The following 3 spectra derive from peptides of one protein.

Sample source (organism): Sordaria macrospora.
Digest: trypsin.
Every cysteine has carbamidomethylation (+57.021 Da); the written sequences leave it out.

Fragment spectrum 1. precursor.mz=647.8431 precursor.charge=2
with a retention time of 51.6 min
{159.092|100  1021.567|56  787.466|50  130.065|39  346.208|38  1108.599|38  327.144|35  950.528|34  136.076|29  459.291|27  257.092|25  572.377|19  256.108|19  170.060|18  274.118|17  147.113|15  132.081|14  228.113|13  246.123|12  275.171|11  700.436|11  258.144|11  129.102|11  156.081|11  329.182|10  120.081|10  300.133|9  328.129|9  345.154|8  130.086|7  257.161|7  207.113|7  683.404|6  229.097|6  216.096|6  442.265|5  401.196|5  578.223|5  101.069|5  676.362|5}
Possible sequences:
  WSAYSQLLAQK [secure]
Matched peaks: 147.113 y1, 275.171 y2, 346.208 y3, 459.291 y4, 572.377 y5, 700.436 y6, 787.466 y7, 950.528 y8, 1021.567 y9, 1108.599 y10, 274.118 b2, 345.154 b3, 129.102 y1-H2O, 130.086 y1-NH3, 257.161 y2-H2O, 258.144 y2-NH3, 329.182 y3-NH3, 442.265 y4-NH3, 683.404 y6-NH3, 256.108 b2-H2O, 327.144 b3-H2O, 246.123 a2, 216.096 int. SQ, 136.076 immonium Y, 159.092 immonium W

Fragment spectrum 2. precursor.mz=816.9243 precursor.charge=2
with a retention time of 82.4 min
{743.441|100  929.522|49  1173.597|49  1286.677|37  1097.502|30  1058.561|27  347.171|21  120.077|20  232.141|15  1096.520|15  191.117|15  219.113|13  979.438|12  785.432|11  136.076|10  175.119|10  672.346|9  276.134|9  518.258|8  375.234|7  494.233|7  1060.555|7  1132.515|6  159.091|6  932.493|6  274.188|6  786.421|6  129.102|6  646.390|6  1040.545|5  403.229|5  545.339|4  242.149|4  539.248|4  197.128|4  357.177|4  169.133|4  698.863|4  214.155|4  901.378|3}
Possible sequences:
  AFQLDEWPTGLSLR [secure]
Matched peaks: 175.119 y1, 375.234 y3, 545.339 y5, 646.390 y6, 743.441 y7, 929.522 y8, 1058.561 y9, 1173.597 y10, 1286.677 y11, 219.113 b2, 347.171 b3, 1040.545 y9-H2O, 698.863 y12-H2O^2, 191.117 a2, 214.155 int. QL-CO, 242.149 int. QL, 276.134 int. FQ, 357.177 int. QLD, 159.091 immonium W
Apparently also in the isolation window: FRAPEALFQPSVLGLESGGIHVTTFNSIM(ox)K, 4+, precursor 816.43. Ions: 672.346 b6, 785.432 b7, 932.493 b8, 1060.555 b9

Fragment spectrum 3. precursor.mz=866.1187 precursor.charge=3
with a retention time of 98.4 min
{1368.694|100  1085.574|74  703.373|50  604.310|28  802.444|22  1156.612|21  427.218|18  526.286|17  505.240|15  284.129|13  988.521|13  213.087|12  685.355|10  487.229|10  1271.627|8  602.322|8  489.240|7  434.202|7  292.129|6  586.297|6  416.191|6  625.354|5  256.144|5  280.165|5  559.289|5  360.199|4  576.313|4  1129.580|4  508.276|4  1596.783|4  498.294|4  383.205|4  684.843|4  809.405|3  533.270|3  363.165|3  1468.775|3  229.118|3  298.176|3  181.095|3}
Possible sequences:
  SGFAAAVVPTVEVPDAPWVTLENAR [secure]
Matched peaks: 360.199 y3, 489.240 y4, 602.322 y5, 802.444 y7, 988.521 y8, 1085.574 y9, 1156.612 y10, 1271.627 y11, 1368.694 y12, 684.843 y12^2, 1596.783 y14, 292.129 b3, 363.165 b4, 434.202 b5, 505.240 b6, 604.310 b7, 703.373 b8, 1129.580 b12, 416.191 b5-H2O, 487.229 b6-H2O, 586.297 b7-H2O, 685.355 b8-H2O, 576.313 a7, 213.087 int. PD, 229.118 int. VE, 280.165 int. VPT-H2O, 298.176 int. VPT, 383.205 int. PWV, 427.218 int. PTVE, 526.286 int. PTVEV

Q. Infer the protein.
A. Conserved oligomeric Golgi complex subunit 4 (SMACR_04568, A0A8S9A2I1).

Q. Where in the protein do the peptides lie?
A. SGFAAAVVPTVEVPDAPWVTLENAR (238-262), WSAYSQLLAQK (475-485), AFQLDEWPTGLSLR (535-548).

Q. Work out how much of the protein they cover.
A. Coverage by residue: 50 of 899 (6%).